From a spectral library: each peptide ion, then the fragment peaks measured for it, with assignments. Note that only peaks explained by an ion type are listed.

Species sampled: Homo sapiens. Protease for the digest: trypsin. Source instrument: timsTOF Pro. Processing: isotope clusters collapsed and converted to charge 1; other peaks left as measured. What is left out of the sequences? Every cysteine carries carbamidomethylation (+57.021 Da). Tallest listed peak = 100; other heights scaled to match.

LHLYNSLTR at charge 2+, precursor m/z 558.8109
223.155 3 a2
251.147 21 b2
364.234 10 b3
476.282 10 y4
493.760 5 y8-NH3^2
573.297 2 y5-NH3
590.325 11 y5
753.390 70 y6
823.443 5 b7-H2O
866.477 100 y7
1003.530 45 y8
1116.619 7 precursor
Confidence: almost certain, 99%

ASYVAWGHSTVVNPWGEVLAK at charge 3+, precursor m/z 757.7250
304.128 21 b3-H2O
331.235 4 y3
350.172 12 int(SYV)
421.206 13 b4
450.256 24 y8^2
492.247 9 b5
571.272 10 b11-H2O^2
580.279 12 b11^2
616.365 38 y6
629.808 6 b12^2
678.328 15 b6
682.356 7 int(PWGEVL)
788.905 11 y15-NH3^2
802.450 6 y7
881.455 9 y16-H2O^2
899.503 100 y8
916.970 5 y17-H2O^2
959.445 7 b9
975.511 6 y18^2
995.540 7 y9-H2O
996.506 5 y9-NH3
1013.545 48 y9
1042.486 8 b10-H2O
1057.048 8 y19^2
1060.493 7 b10
1112.619 6 y10
1159.550 18 b11
1258.623 5 b12
1593.816 16 y15
1850.960 18 y17
Confidence: almost certain, 99%